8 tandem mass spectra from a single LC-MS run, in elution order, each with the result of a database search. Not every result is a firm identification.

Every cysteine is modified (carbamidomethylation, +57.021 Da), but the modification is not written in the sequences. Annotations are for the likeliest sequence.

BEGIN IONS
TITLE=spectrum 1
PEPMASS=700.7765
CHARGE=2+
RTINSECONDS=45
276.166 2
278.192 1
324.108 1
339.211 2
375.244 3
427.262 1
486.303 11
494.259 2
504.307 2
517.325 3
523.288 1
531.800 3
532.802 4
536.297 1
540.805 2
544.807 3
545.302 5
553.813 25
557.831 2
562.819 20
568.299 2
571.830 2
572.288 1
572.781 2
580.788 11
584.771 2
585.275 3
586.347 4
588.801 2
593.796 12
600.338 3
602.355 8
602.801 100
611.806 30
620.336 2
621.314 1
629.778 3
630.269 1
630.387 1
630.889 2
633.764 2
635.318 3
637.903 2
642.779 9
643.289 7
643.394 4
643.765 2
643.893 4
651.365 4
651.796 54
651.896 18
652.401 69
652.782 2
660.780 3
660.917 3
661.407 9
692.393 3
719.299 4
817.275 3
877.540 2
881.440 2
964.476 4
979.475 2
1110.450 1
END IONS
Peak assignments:
651.796 → precursor-H3PO4(2+)
486.303 → y4
817.275 → b6-H3PO4
276.166 → y2
568.299 → y9-H3PO4(2+)
979.475 → y8-H3PO4
324.108 → b2
Peptide candidates:
1. S(+79.97)RS(+79.97)RTS(+79.97)PITR (0.45)
2. S(+79.97)RSRT(+79.97)S(+79.97)PITR (0.15)
3. another sequence or form (0.40)
The site of the modification is ambiguous.

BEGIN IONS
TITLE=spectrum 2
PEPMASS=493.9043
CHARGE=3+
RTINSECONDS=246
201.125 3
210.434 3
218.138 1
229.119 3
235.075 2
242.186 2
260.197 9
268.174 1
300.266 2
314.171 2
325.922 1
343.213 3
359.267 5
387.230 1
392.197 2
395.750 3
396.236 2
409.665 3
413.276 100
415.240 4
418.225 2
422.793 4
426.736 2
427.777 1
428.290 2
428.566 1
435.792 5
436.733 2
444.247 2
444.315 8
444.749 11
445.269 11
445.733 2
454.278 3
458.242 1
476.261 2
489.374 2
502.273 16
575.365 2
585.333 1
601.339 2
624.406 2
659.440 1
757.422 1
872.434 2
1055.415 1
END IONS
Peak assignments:
502.273 → y4
415.240 → y3
454.278 → b4
601.339 → y5
268.174 → y2
Peptide candidates:
1. SK(+4.03)HPSGS(+79.97)NVSFSR(+6.02) (0.30)
2. SK(+4.03)HPS(+79.97)GSNVSFSR(+6.02) (0.30)
3. S(+79.97)K(+4.03)HPSGSNVSFSR(+6.02) (0.10)
4. another sequence or form (0.30)
The site of the modification is ambiguous.

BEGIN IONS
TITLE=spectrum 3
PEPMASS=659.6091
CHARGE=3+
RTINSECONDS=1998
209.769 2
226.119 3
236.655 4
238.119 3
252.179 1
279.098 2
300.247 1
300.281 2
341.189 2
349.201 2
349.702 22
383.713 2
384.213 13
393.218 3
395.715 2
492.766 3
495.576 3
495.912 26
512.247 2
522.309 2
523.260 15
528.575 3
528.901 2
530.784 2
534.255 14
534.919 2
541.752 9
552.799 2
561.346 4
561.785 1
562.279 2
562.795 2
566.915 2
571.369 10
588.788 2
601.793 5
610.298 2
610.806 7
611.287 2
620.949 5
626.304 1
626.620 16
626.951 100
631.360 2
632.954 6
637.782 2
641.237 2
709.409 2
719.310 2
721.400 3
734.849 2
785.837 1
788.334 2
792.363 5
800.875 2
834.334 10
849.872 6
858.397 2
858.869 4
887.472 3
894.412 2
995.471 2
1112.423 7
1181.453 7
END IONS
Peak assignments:
626.951 → precursor-H3PO4(3+)
349.702 → y5(2+)
523.260 → y8-H3PO4(2+)
384.213 → y6-H3PO4(2+)
834.334 → b6
1181.453 → b9-H3PO4
1112.423 → b8
849.872 → y12(2+)
792.363 → y11(2+)
236.655 → y3(2+)
528.575 → y11(3+)
341.189 → y5-NH3(2+)
719.310 → b5
566.915 → y12(3+)
858.397 → y13-H3PO4(2+)
279.098 → b2
800.875 → y12-H3PO4(2+)
Peptide candidates:
1. YDDYR(+6.02)DYDS(+79.97)PER(+6.02)ER(+6.02) (0.99)

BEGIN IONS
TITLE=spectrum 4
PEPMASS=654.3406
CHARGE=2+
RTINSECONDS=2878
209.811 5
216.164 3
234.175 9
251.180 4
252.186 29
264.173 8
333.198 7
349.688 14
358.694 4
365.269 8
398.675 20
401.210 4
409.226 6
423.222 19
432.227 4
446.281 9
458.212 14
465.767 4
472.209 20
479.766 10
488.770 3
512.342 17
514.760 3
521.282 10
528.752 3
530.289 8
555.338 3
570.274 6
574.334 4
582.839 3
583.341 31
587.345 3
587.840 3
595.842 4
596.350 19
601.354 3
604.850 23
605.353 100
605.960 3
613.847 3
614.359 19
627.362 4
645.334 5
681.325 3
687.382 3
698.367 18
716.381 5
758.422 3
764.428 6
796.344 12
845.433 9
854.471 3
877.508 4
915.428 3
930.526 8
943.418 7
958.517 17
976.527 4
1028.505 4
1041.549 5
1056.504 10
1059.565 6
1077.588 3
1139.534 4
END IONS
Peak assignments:
605.353 → precursor-H3PO4(2+)
583.341 → b5-H3PO4
252.186 → y2
398.675 → b6(2+)
472.209 → b7(2+)
423.222 → b7-H3PO4(2+)
698.367 → b6-H3PO4
512.342 → y4
958.517 → b8-H3PO4
349.688 → b6-H3PO4(2+)
796.344 → b6
1056.504 → b8
479.766 → b8-H3PO4(2+)
234.175 → y2-H2O
845.433 → b7-H3PO4
446.281 → b4-H3PO4
365.269 → y3
264.173 → b2
530.289 → b9-H3PO4(2+)
943.418 → b7
333.198 → b3-H3PO4
1059.565 → b9-H3PO4
764.428 → y6
570.274 → b9-H2O(2+)
645.334 → precursor-H2O(2+)
877.508 → y7
1028.505 → a8
1139.534 → b9-H2O
627.362 → y5
528.752 → b8(2+)
681.325 → b5
Peptide candidates:
1. R(+6.02)TS(+79.97)IHDFLTK(+4.03) (0.90)
2. R(+6.02)T(+79.97)SIHDFLTK(+4.03) (0.10)
The site of the modification is ambiguous.

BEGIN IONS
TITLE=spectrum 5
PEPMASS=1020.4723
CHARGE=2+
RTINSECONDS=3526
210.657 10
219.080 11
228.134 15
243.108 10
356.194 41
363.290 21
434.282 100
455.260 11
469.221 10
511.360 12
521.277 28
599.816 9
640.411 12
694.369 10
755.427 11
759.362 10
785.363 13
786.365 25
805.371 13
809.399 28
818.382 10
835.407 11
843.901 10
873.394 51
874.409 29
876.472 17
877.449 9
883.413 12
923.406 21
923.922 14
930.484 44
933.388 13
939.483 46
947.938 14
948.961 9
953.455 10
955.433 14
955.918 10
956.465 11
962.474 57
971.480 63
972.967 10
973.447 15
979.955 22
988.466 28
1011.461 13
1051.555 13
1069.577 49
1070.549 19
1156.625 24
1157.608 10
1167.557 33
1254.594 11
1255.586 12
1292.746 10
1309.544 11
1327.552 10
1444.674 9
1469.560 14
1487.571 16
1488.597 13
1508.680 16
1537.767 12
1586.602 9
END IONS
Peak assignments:
434.282 → y4
971.480 → precursor-H3PO4(2+)
873.394 → b8
1069.577 → y11-H3PO4
1167.557 → y11
809.399 → b8-CH4SO
786.365 → b7
1156.625 → y12-H3PO4
1508.680 → b15-H3PO4
973.447 → y9
955.433 → y9-H2O
785.363 → y7
1011.461 → precursor-H2O(2+)
1255.586 → b12
1537.767 → y15-H3PO4
219.080 → b2
1254.594 → y12
469.221 → int(SPFH)
818.382 → y15(2+)
Peptide candidates:
1. AM(+15.99)VSPFHSPPSTPSS(+79.97)PGVR(+6.02) (0.80)
2. another sequence or form (0.20)

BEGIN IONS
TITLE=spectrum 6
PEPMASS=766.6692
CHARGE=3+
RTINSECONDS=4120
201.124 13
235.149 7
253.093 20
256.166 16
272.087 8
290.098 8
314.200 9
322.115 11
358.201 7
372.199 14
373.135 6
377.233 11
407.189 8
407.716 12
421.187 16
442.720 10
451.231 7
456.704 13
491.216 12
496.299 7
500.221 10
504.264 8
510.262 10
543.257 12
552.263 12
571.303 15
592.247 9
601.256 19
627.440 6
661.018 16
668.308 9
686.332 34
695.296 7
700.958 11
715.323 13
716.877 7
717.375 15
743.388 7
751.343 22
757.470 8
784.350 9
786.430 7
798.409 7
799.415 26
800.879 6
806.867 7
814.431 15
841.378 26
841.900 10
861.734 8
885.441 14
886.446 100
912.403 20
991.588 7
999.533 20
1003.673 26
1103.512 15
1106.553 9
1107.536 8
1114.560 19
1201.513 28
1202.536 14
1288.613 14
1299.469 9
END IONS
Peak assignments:
886.446 → y7
686.332 → y5
799.415 → y6
841.378 → b8-H3PO4
999.533 → y8
912.403 → b9-H3PO4
601.256 → b12-H3PO4(2+)
1114.560 → y9
421.187 → b8-H3PO4(2+)
571.303 → y4
1288.613 → y11
715.323 → b6
456.704 → b9-H3PO4(2+)
201.124 → int(IS)
500.221 → b10-H3PO4(2+)
1299.469 → b12
784.350 → b7-H3PO4
314.200 → y2
290.098 → int(SSD)
504.264 → b5-H3PO4
272.087 → int(SSD-H2O)
373.135 → int(DEQ)
Peptide candidates:
1. R(+6.02)TGS(+79.97)NIS(+79.97)GASSDISLDEQYK(+4.03) (0.75)
2. R(+6.02)T(+79.97)GSNIS(+79.97)GASSDISLDEQYK(+4.03) (0.25)
The site of the modification is ambiguous.

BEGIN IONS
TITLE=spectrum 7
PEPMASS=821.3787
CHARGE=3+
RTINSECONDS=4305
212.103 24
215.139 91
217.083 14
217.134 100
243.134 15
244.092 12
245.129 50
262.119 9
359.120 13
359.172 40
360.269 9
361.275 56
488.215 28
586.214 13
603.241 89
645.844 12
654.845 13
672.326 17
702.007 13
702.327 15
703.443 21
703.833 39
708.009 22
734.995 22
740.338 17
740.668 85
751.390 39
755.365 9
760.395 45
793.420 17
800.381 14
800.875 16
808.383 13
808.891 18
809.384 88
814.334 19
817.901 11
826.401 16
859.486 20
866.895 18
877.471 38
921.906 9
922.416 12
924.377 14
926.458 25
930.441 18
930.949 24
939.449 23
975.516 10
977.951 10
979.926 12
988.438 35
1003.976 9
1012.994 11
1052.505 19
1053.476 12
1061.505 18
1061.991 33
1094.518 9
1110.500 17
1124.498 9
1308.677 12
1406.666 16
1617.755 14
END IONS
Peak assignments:
217.134 → int(PF-CO)
215.139 → a2
603.241 → int(PFNED)
809.384 → y15(2+)
740.668 → y20(3+)
361.275 → y3
245.129 → int(PF)
760.395 → y15-H3PO4(2+)
359.172 → int(PFN)
703.833 → y13(2+)
988.438 → y18(2+)
488.215 → int(PFNE)
212.103 → int(PN)
939.449 → y9-H2O
859.486 → y9-H3PO4
866.895 → y16(2+)
1061.505 → y20-H3PO4(2+)
1110.500 → y20(2+)
1406.666 → y13
800.875 → y15-NH3(2+)
243.134 → b2
800.381 → y15-H2O(2+)
1617.755 → y15
359.120 → int(NED)
654.845 → y13-H3PO4(2+)
979.926 → y18-NH3(2+)
1308.677 → y13-H3PO4
922.416 → y17-H2O(2+)
244.092 → int(NE)
817.901 → y16-H3PO4(2+)
1012.994 → y19-H3PO4(2+)
262.119 → int(FN)
1094.518 → y10
Peptide candidates:
1. EIPFNEDPNPNTHSS(+79.97)GPSTPLK(+4.03) (0.40)
2. EIPFNEDPNPNTHS(+79.97)SGPSTPLK(+4.03) (0.20)
3. EIPFNEDPNPNTHSSGPST(+79.97)PLK(+4.03) (0.15)
4. EIPFNEDPNPNTHSSGPS(+79.97)TPLK(+4.03) (0.15)
The site of the modification is ambiguous.

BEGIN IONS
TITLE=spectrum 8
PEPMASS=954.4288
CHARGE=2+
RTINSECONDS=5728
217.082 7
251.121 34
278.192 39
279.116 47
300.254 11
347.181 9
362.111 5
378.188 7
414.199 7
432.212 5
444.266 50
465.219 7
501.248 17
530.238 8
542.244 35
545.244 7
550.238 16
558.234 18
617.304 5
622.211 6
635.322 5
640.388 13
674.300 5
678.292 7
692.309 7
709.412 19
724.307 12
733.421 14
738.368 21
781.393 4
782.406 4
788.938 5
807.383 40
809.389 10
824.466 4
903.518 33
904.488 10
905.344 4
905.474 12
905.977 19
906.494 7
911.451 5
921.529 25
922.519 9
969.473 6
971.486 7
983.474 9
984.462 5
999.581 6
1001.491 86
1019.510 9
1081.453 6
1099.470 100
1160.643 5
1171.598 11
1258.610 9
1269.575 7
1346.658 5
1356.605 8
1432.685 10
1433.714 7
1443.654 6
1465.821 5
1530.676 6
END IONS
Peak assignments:
1099.470 → y9
1001.491 → y9-H3PO4
444.266 → y4-H3PO4
279.116 → b2
807.383 → y7-H3PO4
278.192 → y2
542.244 → y4
251.121 → a2
738.368 → y6
558.234 → int(PPS(+79.97)PV)
501.248 → y9-H3PO4(2+)
550.238 → y9(2+)
640.388 → y6-H3PO4
1171.598 → y11-H3PO4
1432.685 → y14-H3PO4
809.389 → b8
1356.605 → y12
1269.575 → y11
678.292 → b7-H2O
465.219 → b4
378.188 → b3
1530.676 → y14
1443.654 → y13
1081.453 → y9-H2O
362.111 → int(PPS(+79.97))
781.393 → a8
Peptide candidates:
1. MFVSSSGLPPS(+79.97)PVPS(+79.97)PR(+6.02) (0.99)

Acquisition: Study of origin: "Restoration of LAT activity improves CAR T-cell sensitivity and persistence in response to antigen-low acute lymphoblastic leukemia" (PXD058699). Origin (species): Homo sapiens. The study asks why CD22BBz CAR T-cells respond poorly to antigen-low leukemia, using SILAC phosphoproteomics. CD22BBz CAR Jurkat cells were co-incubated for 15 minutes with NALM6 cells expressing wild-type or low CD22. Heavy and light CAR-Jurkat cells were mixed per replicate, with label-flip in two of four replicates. SDS/TCEP lysis, SP3 digestion with Lys-C/trypsin, TiO2 then Fe-NTA phosphopeptide enrichment, high-pH C18 fractionation into 12 concatenated fractions; SILAC (light/medium/heavy) analysed on Q Exactive HF-X. Experimental condition: strain: Jurkat (CD22BBz CAR clone) co-incubated with NALM6; material: cells; time: 15 min co-incubation; extract: phosphopeptides (TiO2 and Fe-NTA enrichment); fraction: high pH fraction 5. The digest was prepared with trypsin. The instrument in this experiment was Q Exactive HF-X; ions were fragmented by HCD.